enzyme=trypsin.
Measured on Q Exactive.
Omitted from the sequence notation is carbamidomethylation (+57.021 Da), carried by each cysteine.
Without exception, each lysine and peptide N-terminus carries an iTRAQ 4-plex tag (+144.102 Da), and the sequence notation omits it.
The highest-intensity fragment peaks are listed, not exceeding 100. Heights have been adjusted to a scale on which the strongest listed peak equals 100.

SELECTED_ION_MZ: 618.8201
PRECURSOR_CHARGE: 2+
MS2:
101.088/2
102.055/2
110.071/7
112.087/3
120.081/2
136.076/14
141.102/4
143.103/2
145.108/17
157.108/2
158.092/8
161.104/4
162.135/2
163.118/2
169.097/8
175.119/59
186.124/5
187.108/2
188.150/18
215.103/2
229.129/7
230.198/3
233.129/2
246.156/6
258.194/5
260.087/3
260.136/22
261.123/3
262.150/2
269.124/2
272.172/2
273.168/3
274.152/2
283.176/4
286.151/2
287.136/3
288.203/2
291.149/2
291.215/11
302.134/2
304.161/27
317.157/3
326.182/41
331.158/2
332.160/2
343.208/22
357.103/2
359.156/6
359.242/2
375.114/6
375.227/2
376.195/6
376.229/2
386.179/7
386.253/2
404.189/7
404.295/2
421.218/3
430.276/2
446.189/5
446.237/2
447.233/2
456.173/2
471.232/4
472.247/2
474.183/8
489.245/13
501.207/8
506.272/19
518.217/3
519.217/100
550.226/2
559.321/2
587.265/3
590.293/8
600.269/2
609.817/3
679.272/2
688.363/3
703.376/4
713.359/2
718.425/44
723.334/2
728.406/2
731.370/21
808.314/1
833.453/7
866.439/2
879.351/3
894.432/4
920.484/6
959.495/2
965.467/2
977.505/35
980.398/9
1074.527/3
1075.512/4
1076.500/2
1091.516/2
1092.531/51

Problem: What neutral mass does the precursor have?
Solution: Subtract 1.00728 from the m/z and multiply the result by 2: 1235.626 Da.

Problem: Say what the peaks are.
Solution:
| m/z | ion |
|---|---|
| 112.09 | imm R-NH3 |
| 136.08 | imm Y |
| 141.10 | internal PA-CO |
| 145.11 | intact tag |
| 157.11 | y1-H2O+ |
| 158.09 | y1-NH3+ |
| 169.10 | internal PA |
| 175.12 | y1+ |
| 187.11 | internal DV-CO |
| 215.10 | internal DV |
| 229.13 | y2-NH3+ |
| 233.13 | internal YP-CO |
| 246.16 | y2+ |
| 260.09 | internal GSD |
| 260.14 | b1+ |
| 261.12 | internal YP |
| 302.13 | internal SDV |
| 317.16 | b2+ |
| 326.18 | y3-NH3+ |
| 332.16 | internal YPA |
| 343.21 | y3+ |
| 359.16 | internal GSDV |
| 376.20 | a3+ |
| 386.18 | b3-H2O+ |
| 404.19 | b3+ |
| 489.25 | y4-NH3+ |
| 501.21 | b4-H2O+ |
| 506.27 | y4+ |
| 519.22 | b4+ |
| 600.27 | b5-H2O+ |
| 609.82 | prec-H2O++ |
| 703.38 | a6+ |
| 713.36 | b6-H2O+ |
| 718.43 | y6+ |
| 731.37 | b6+ |
| 833.45 | y7+ |
| 866.44 | a7+ |
| 894.43 | b7+ |
| 920.48 | y8+ |
| 959.50 | y9-H2O+ |
| 977.51 | y9+ |

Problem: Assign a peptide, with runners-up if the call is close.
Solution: DGSDVIYPAR, firm

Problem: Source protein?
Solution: DnaJ homolog subfamily B member 1 (Dnajb1, Q9QYJ3), residues 250 to 259.

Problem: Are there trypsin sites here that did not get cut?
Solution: No site was missed.